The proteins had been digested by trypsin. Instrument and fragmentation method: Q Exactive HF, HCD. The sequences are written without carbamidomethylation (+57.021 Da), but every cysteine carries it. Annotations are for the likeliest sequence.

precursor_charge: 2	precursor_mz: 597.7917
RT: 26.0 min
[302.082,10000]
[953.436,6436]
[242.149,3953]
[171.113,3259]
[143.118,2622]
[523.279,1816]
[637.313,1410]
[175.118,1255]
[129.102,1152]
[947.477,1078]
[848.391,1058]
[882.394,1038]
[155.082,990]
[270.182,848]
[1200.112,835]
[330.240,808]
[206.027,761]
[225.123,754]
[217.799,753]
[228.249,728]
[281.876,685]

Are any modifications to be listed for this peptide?
The answer is no.

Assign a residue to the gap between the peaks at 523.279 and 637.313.
The two peaks differ by 114.034; this matches asparagine (N), residue mass 114.043.

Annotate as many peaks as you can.
y(8) 953.436
b(2) 242.149
y(4) 523.279
y(5) 637.313
y(1) 175.118
y(7) 882.394
b(2)-NH3 225.123

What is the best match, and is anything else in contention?
IQANMNPNHR
Probability: 99%

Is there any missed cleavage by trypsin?
Count: 0.

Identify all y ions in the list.
y1, y4, y5, y7 and y8.

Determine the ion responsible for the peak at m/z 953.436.
The peak at m/z 953.436 is assigned to y(8), which represents the last 8 residues (ANMNPNHR), charge 1+.

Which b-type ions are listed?
b2.